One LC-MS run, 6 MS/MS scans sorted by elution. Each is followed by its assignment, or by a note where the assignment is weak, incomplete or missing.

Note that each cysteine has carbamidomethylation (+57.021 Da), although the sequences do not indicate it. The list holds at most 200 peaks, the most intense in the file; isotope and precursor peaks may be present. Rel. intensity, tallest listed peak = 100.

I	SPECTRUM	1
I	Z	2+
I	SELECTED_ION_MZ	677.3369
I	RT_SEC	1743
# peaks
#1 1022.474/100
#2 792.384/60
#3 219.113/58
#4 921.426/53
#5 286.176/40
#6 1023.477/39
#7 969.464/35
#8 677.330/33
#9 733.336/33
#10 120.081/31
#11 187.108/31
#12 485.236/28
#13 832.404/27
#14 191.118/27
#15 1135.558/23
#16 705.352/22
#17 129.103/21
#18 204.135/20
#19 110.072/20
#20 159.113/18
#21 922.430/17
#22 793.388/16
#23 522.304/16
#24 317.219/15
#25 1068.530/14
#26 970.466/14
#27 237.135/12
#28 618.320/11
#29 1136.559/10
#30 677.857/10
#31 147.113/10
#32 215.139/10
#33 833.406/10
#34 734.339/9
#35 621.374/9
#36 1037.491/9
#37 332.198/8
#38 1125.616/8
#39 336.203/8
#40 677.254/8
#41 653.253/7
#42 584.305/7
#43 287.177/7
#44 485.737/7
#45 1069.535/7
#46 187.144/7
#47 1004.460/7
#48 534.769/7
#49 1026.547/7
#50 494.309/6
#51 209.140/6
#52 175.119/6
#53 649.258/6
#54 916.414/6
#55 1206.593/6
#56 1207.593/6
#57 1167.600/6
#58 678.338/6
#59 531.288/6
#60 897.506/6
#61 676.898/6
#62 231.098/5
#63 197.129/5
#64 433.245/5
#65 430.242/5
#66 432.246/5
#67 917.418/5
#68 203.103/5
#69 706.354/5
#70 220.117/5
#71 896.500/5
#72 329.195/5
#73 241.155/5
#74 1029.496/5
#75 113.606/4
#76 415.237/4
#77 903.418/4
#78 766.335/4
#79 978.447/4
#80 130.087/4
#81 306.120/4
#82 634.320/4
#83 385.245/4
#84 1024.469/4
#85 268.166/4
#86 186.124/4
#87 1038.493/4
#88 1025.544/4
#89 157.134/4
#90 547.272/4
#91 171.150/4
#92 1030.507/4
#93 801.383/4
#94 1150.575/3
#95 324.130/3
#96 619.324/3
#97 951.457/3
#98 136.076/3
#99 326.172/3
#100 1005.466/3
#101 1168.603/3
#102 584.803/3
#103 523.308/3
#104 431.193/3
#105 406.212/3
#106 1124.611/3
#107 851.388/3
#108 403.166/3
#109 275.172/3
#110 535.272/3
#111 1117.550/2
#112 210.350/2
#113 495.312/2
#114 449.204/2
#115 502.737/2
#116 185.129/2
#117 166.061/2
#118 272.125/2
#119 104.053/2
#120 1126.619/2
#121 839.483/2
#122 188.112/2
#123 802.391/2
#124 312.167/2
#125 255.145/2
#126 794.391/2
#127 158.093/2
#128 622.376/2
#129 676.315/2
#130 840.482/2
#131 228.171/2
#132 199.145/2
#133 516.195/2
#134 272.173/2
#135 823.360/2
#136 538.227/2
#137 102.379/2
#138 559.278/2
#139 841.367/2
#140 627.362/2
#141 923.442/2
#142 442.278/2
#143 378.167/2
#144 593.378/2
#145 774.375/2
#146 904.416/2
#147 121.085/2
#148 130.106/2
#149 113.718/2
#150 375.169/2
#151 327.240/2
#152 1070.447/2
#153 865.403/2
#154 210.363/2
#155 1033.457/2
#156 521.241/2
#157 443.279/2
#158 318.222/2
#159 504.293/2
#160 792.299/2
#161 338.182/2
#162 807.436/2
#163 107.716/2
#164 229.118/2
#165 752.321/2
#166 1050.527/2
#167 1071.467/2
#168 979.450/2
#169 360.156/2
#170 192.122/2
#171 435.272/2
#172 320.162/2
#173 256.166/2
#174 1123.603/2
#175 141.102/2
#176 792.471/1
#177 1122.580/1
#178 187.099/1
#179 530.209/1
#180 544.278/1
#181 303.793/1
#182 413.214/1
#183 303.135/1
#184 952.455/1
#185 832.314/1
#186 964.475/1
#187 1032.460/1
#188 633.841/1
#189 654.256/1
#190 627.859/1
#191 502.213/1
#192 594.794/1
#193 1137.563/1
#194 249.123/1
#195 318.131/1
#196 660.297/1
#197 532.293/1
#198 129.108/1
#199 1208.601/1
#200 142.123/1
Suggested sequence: no peptide assigned

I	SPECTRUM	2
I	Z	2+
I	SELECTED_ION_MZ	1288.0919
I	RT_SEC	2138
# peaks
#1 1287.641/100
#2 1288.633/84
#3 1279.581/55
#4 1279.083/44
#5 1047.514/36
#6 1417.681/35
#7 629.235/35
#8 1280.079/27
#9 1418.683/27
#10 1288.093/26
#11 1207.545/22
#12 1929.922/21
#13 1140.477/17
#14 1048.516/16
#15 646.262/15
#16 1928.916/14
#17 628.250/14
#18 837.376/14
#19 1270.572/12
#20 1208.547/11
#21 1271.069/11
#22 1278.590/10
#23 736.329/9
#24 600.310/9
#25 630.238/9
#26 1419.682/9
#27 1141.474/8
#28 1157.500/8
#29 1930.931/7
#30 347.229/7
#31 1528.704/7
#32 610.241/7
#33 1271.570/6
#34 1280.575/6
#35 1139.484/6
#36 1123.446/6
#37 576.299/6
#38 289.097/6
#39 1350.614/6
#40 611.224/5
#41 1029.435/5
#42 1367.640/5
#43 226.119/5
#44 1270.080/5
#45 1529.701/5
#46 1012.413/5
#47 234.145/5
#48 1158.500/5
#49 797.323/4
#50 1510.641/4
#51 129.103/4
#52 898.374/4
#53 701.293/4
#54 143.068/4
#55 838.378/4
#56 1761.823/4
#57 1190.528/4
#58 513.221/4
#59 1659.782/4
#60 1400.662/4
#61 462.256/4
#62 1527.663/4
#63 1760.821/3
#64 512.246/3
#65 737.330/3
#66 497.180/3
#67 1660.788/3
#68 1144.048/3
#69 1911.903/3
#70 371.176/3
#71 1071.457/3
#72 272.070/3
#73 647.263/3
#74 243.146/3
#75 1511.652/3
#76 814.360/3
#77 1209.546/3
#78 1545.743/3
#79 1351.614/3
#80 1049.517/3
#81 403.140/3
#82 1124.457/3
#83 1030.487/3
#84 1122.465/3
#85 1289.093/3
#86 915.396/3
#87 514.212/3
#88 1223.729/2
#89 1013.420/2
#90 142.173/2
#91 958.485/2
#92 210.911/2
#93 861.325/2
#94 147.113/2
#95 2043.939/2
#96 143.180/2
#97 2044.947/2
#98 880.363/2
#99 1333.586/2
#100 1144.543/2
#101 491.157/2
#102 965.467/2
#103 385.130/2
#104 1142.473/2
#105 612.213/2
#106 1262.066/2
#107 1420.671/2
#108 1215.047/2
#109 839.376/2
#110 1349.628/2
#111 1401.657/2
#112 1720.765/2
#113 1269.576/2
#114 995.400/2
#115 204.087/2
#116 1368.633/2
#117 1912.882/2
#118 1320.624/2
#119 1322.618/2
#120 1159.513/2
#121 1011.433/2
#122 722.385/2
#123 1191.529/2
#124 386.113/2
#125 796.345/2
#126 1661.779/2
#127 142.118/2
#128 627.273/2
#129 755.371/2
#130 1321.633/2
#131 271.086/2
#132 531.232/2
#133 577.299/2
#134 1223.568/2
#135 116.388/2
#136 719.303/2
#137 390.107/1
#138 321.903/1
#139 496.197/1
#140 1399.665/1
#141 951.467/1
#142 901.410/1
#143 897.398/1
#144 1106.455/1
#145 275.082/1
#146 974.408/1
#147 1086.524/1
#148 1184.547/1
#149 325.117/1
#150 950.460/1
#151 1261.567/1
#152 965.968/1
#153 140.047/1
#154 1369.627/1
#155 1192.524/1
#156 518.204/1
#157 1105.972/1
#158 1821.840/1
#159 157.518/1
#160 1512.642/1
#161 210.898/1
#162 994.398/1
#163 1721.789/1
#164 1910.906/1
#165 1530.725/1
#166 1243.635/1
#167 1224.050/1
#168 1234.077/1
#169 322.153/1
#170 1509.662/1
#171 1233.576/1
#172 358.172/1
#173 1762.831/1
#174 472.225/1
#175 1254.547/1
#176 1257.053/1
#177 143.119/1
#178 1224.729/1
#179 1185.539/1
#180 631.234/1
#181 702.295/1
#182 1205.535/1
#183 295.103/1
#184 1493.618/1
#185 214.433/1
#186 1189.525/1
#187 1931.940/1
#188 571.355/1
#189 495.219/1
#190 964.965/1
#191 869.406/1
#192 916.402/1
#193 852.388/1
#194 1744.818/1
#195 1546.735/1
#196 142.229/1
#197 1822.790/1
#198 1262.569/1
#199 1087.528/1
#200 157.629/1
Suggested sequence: QCNKDPATNQPICPLTCNDLSK picked at isotope +1
Estimated probability: 99%
Modified residues: only the fixed ones
Calculated mass: 2573.1672 Da
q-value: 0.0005
Stretches of unproven order: P6-A7
Identified fragments:
129.103: y1-H2O
147.113: y1
226.119: QP internal
234.145: y2
243.146: NK internal
271.086: b2-H2O
272.070: b2-NH3
275.082: CN internal
289.097: b2
347.229: y3
358.172: NKD internal
371.176: PIC internal
385.130: b3-H2O
386.113: b3-NH3
390.107: CND internal
403.140: b3
462.256: y4
472.225: CPLT internal
491.157: TCND internal
512.246: PATNQ internal
513.221: b4-H2O
514.212: b4-NH3
518.204: CNKD internal
531.232: b4
576.299: y5
577.299: y5 13C
628.250: b5-H2O
629.235: b5-NH3
630.238: b5-NH3 13C
646.262: b5
647.263: b5 13C
701.293: PLTCND internal
702.295: PLTCND internal 13C
719.303: y6-NH3
736.329: y6
737.330: y6 13C
796.345: b7-H2O
797.323: b7-NH3
814.360: b7
837.376: y7
838.378: y7 13C
839.376: y7 13C2
869.406: b15^2
897.398: b8-H2O
898.374: b8-NH3
915.396: b8
916.402: b8 13C
950.460: y8
951.467: y8 13C
964.965: y17^2
965.467: y17^2 13C
965.968: y17^2 13C2
1011.433: b9-H2O
1012.413: b9-NH3
1013.420: b9-NH3 13C
1029.435: b9
1030.487: y9-NH3
1047.514: y9
1048.516: y9 13C
1049.517: y9 13C2
1086.524: y19^2
1105.972: b19-NH3^2
1139.484: b10-H2O
1140.477: b10-NH3
1141.474: b10-NH3 13C
1142.473: b10-NH3 13C2
1157.500: b10
1158.500: b10 13C
1159.513: b10 13C2
1189.525: y10-H2O
1190.528: y10-NH3
1191.529: y10-NH3 13C
1192.524: y10-NH3 13C2
1205.535: b21-H2O^2
1207.545: y10
1208.547: y10 13C
1209.546: y10 13C2
1215.047: y21-NH3^2
1223.568: y21^2
1254.547: b11
1278.590: p-H2O^2
1279.083: p-NH3^2
1279.581: p-NH3^2 13C
1280.079: p-NH3^2 13C2
1280.575: p-NH3^2 13C3
1320.624: y11
1321.633: y11 13C
1349.628: b12-H2O
1350.614: b12-NH3
1351.614: b12-NH3 13C
1367.640: b12
1368.633: b12 13C
1369.627: b12 13C2
1399.665: y12-H2O
1400.662: y12-NH3
1401.657: y12-NH3 13C
1417.681: y12
1418.683: y12 13C
1419.682: y12 13C2
1509.662: b13-H2O
1510.641: b13-NH3
1511.652: b13-NH3 13C
1527.663: b13
1528.704: y13-NH3
1529.701: y13-NH3 13C
1545.743: y13
1546.735: y13 13C
1659.782: y14
1660.788: y14 13C
1661.779: y14 13C2
1720.765: b15-NH3
1760.821: y15
1761.823: y15 13C
1762.831: y15 13C2
1821.840: b16-NH3
1910.906: y17-H2O
1911.903: y17-NH3
1928.916: y17
1929.922: y17 13C
1930.931: y17 13C2
1931.940: y17 13C3
2043.939: y18
2044.947: y18 13C

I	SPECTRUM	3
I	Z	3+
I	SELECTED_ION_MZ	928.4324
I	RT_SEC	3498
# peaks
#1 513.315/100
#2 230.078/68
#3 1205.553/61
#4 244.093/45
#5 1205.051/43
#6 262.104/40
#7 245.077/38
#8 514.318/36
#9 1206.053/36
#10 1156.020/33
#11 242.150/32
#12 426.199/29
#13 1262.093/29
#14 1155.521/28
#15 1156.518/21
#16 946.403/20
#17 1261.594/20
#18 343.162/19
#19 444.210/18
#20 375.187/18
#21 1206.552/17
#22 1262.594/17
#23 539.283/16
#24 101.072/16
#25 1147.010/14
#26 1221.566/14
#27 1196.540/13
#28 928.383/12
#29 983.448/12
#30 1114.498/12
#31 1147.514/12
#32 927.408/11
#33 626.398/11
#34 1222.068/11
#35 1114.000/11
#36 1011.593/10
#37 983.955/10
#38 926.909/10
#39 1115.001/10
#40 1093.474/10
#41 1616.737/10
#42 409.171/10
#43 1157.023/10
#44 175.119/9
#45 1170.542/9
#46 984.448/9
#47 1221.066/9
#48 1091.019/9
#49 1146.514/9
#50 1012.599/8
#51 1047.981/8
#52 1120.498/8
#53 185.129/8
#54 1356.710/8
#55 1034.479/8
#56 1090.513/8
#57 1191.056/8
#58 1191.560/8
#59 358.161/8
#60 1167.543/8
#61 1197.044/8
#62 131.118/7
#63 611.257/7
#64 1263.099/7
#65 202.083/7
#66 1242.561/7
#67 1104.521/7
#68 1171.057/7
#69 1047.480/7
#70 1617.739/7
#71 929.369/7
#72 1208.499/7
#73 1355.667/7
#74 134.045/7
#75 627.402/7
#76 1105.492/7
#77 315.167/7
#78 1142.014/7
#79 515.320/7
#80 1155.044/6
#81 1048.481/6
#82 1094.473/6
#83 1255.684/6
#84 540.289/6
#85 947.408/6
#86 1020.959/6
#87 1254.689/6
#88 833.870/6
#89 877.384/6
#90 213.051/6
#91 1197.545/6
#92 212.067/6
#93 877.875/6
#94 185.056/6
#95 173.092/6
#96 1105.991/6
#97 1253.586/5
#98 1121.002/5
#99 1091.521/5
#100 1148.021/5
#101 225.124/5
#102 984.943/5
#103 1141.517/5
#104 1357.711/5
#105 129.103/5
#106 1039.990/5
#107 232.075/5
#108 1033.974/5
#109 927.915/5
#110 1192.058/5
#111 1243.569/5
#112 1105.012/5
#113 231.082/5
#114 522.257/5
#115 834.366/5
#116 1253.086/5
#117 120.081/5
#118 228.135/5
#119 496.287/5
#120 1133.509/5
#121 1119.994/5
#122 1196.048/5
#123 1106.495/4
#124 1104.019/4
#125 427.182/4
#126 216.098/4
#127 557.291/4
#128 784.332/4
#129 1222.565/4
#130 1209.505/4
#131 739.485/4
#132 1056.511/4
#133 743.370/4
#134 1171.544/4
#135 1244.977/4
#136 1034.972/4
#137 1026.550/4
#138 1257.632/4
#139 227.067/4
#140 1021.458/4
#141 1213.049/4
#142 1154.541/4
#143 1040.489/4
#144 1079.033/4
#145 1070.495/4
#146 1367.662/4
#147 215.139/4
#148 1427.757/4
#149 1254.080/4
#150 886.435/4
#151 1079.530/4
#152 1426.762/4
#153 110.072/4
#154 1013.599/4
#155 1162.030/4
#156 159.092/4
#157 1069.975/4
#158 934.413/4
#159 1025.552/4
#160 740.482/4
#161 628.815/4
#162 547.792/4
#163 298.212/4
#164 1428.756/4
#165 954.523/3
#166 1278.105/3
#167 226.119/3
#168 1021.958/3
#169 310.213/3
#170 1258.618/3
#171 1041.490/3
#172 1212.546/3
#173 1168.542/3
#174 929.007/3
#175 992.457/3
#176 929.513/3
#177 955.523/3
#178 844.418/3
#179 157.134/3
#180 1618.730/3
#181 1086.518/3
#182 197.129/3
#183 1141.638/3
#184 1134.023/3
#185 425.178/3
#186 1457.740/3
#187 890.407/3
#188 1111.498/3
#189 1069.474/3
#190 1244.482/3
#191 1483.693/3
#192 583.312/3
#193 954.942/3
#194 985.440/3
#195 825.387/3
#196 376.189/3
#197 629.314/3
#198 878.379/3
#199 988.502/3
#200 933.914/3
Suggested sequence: DNLTLWTADHPSEEADRGETAVLQD
Estimated probability: 90%
Modified residues: none
Calculated mass: 2782.2682 Da
Error: +2.6 ppm
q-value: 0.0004
Peptide ends: one end was not made by the enzyme
Stretches of unproven order: D1-N2, A8-H10, P11-D16, R17-E19
Identified fragments:
101.072: imm. Q
110.072: imm. H
134.045: y1
159.092: imm. W
173.092: TA internal
197.129: LT-H2O internal
202.083: a2
212.067: b2-H2O
213.051: b2-NH3
215.139: LT internal
228.135: NL internal
230.078: b2
231.082: b2 13C
242.150: LQ internal
244.093: y2-H2O
245.077: y2-NH3
262.104: y2
315.167: a3
343.162: b3
358.161: y3-NH3
375.187: y3
376.189: y3 13C
425.178: TADH internal
426.199: b4-H2O
427.182: b4-NH3
444.210: b4
539.283: b5-H2O
540.289: b5-H2O 13C
557.291: b5
743.370: b6
844.418: b7
988.502: y9
1020.959: y19^2
1021.458: y19^2 13C
1021.958: y19^2 13C2
1069.474: b19^2
1069.975: b19^2 13C
1105.492: y20-NH3^2
1105.991: y20-NH3^2 13C
1106.495: y20-NH3^2 13C2
1114.000: y20^2
1114.498: y20^2 13C
1115.001: y20^2 13C2
1119.994: b20^2
1120.498: b20^2 13C
1121.002: b20^2 13C2
1146.514: b21-H2O^2
1147.010: b21-NH3^2
1147.514: b21-NH3^2 13C
1148.021: b21-NH3^2 13C2
1155.521: b21^2
1156.020: b21^2 13C
1156.518: b21^2 13C2
1157.023: b21^2 13C3
1162.030: y21-NH3^2
1167.543: b10
1168.542: b10 13C
1170.542: y21^2
1196.048: b22-H2O^2
1196.540: b22-NH3^2
1197.044: b22-NH3^2 13C
1197.545: b22-NH3^2 13C2
1205.051: b22^2
1205.553: b22^2 13C
1206.053: b22^2 13C2
1206.552: b22^2 13C3
1212.546: y22-NH3^2
1213.049: y22-NH3^2 13C
1221.066: y22^2
1221.566: y22^2 13C
1222.068: y22^2 13C2
1222.565: y22^2 13C3
1253.086: b23-NH3^2
1253.586: b23-NH3^2 13C
1254.080: b23-NH3^2 13C2
1261.594: b23^2
1262.093: b23^2 13C
1262.594: b23^2 13C2
1263.099: b23^2 13C3
1616.737: y15
1617.739: y15 13C
1618.730: y15 13C2

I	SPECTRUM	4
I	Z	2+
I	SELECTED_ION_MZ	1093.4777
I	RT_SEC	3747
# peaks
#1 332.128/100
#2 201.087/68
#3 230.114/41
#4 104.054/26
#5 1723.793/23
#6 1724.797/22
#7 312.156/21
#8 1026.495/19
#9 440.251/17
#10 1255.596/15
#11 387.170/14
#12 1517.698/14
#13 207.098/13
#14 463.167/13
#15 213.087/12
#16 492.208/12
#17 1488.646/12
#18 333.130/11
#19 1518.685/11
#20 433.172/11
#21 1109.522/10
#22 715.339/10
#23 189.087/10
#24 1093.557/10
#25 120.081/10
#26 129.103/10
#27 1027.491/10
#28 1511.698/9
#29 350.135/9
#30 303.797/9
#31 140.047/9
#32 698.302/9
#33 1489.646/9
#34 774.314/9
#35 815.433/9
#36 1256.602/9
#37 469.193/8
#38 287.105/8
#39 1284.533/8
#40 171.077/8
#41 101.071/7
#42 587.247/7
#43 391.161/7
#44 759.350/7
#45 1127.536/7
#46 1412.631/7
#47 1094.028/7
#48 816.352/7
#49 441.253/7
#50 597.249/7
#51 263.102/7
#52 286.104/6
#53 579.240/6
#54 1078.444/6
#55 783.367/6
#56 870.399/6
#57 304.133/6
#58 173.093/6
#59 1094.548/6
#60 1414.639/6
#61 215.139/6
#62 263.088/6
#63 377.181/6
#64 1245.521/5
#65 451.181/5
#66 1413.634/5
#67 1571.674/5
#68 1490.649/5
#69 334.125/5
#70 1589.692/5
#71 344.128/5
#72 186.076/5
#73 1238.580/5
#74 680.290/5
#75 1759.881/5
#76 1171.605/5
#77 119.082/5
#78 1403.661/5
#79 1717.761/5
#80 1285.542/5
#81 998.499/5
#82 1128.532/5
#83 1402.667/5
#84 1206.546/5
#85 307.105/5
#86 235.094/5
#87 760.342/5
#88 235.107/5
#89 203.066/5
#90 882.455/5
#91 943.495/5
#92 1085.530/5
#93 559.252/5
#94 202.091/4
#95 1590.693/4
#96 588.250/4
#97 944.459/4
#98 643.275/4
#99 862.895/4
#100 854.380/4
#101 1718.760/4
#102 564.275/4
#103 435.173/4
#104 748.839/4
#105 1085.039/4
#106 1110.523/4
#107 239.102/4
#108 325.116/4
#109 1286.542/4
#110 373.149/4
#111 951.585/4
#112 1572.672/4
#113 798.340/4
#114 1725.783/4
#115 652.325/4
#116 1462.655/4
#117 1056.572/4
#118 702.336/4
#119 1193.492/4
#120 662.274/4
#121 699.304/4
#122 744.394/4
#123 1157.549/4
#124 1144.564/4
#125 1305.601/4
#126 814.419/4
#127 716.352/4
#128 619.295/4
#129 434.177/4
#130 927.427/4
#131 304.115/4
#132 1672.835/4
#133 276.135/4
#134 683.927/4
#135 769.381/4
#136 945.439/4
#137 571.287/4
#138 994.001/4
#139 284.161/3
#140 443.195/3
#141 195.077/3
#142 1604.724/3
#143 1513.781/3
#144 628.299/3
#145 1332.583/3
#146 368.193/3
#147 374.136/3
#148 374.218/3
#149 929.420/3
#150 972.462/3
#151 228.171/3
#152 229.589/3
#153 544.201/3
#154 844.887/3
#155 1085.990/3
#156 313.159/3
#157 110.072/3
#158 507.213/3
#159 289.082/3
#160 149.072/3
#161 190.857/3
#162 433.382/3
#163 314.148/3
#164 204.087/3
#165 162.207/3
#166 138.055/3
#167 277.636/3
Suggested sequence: AEMMPDVKPDMSGVTQFDST
Estimated probability: 99%
Modified residues: none
Calculated mass: 2184.9377 Da
Error: +1.4 ppm
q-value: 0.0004
Peptide ends: one end was not made by the enzyme
Stretches of unproven order: A1-E2, P5-D6, P9-M11, G13-V14, F17-D18, S19-T20
Identified fragments:
101.071: imm. Q
104.054: imm. M
120.081: imm. F
173.093: a2
189.087: y2-H2O
201.087: b2
202.091: b2 13C
203.066: DS internal
207.098: y2
213.087: PD internal
228.171: VK internal
230.114: TQ internal
235.094: MM-CO internal
235.107: FD-CO internal
263.088: MM internal
263.102: FD internal
276.135: QF internal
304.115: y3-H2O
304.133: a3
312.156: PDV internal
313.159: PDV internal 13C
332.128: b3
333.130: b3 13C
344.128: MPD internal
350.135: FDS internal
377.181: TQF internal
391.161: QFD internal
435.173: a4
440.251: PDVK internal
441.253: PDVK internal 13C
443.195: MPDV internal
451.181: y4-H2O
463.167: b4
469.193: y4
492.208: TQFD internal
579.240: y5-H2O
587.247: PDMSGV internal
588.250: PDMSGV internal 13C
597.249: y5
652.325: PDVKPD internal
680.290: y6-H2O
698.302: y6
699.304: y6 13C
774.314: b7
854.380: y8
1245.521: b11
1284.533: y12
1285.542: y12 13C
1286.542: y12 13C2
1332.583: b12
1412.631: y13
1413.634: y13 13C
1414.639: y13 13C2
1488.646: b14
1489.646: b14 13C
1490.649: b14 13C2
1511.698: y14
1571.674: b15-H2O
1572.672: b15-H2O 13C
1589.692: b15
1590.693: b15 13C
1717.761: b16
1718.760: b16 13C
1723.793: y16
1724.797: y16 13C

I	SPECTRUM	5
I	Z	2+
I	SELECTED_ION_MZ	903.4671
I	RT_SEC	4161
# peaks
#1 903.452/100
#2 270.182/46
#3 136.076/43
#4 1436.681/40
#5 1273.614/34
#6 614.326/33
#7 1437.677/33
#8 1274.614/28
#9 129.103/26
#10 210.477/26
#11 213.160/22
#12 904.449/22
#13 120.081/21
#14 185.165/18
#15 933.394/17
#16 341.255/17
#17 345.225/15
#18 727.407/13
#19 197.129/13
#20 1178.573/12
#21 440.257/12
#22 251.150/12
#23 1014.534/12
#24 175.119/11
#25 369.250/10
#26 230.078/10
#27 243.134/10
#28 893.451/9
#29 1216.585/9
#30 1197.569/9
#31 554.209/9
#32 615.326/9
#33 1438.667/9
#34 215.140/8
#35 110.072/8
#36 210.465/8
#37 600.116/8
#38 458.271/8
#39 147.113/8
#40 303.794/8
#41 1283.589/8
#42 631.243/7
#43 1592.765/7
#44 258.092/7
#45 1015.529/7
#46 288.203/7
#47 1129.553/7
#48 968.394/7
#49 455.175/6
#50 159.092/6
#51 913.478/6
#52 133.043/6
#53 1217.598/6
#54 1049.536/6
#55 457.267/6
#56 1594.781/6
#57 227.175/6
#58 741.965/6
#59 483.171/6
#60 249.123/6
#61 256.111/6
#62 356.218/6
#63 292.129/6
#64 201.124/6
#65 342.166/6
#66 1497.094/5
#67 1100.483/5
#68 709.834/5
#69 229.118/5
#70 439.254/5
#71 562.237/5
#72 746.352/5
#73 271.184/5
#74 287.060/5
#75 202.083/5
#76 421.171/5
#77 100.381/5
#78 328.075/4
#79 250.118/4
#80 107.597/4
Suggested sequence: VLGVYGSDTWLGPDGIR picked at isotope +1
Estimated probability: 99%
Modified residues: none
Calculated mass: 1803.9155 Da
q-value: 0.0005
Stretches of unproven order: V1-L2, G12-D14
Identified fragments:
136.076: imm. Y
159.092: imm. W
175.119: y1
185.165: a2
213.160: b2
270.182: b3
271.184: b3 13C
288.203: y2
341.255: a4
345.225: y3
369.250: b4
614.326: y6
615.326: y6 13C
709.834: y13-H2O^2
727.407: y7
913.478: y8
1014.534: y9
1015.529: y9 13C
1129.553: y10
1216.585: y11
1217.598: y11 13C
1273.614: y12
1274.614: y12 13C
1436.681: y13
1437.677: y13 13C
1592.765: y15

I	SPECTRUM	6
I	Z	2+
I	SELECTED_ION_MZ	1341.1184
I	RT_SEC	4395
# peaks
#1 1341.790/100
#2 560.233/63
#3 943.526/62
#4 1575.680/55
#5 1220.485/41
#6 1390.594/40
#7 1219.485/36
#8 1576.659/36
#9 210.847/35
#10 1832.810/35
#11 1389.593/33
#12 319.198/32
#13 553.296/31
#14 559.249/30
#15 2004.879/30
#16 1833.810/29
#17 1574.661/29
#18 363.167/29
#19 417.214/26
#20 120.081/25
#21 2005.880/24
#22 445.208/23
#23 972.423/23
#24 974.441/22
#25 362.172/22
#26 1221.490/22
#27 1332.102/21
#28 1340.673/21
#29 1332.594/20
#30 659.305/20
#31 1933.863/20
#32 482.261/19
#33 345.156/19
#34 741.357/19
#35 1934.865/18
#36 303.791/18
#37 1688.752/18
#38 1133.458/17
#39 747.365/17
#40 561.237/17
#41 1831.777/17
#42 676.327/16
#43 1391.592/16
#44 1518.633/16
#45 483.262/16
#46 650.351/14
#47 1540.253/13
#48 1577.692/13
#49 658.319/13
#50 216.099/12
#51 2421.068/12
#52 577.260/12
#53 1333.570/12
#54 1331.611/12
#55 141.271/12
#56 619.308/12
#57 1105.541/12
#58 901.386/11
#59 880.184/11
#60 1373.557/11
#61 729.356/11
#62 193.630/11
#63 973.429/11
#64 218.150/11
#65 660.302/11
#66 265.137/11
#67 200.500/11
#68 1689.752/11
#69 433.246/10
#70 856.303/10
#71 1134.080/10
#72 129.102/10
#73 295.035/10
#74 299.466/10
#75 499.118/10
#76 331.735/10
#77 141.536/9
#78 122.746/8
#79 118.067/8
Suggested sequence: QSFVDVATGSLGQ[+0.9840]GLSCACGMAYTAK picked at isotope +1
Estimated probability: 90%
Modified residues: deamidation on Q13
Calculated mass: 2679.1979 Da
Stretches of unproven order: Q1-S2, V4-D5, G9-S10, G14-L15, S16-C17, G20-M21, A25-K26
Identified fragments:
120.081: imm. F
129.102: y1-H2O
216.099: b2
218.150: y2
319.198: y3
345.156: b3-H2O
362.172: FVD internal
363.167: b3
445.208: b4-NH3
482.261: y4
553.296: y5
559.249: b5-H2O
560.233: b5-NH3
561.237: b5-NH3 13C
577.260: b5
658.319: b6-H2O
659.305: b6-NH3
660.302: b6-NH3 13C
676.327: b6
729.356: b7-H2O
741.357: y7
747.365: b7
901.386: y8
972.423: y9
973.429: y9 13C
974.441: b10-H2O
1105.541: b11
1219.485: y11
1220.485: y11 13C
1221.490: y11 13C2
1331.611: p-H2O^2
1332.102: p-H2O^2 13C
1332.594: p-H2O^2 13C2
1389.593: y13
1390.594: y13 13C
1391.592: y13 13C2
1518.633: y14
1575.680: y15
1688.752: y16
1689.752: y16 13C
1832.810: y18
1833.810: y18 13C
1933.863: y19
1934.865: y19 13C
2004.879: y20
2005.880: y20 13C

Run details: Source organism: Actinia fragacea. Experimental condition: extract: SDT buffer protein extract, trypsin digest. Proteins were digested with trypsin. Instrument: Q Exactive HF, HCD.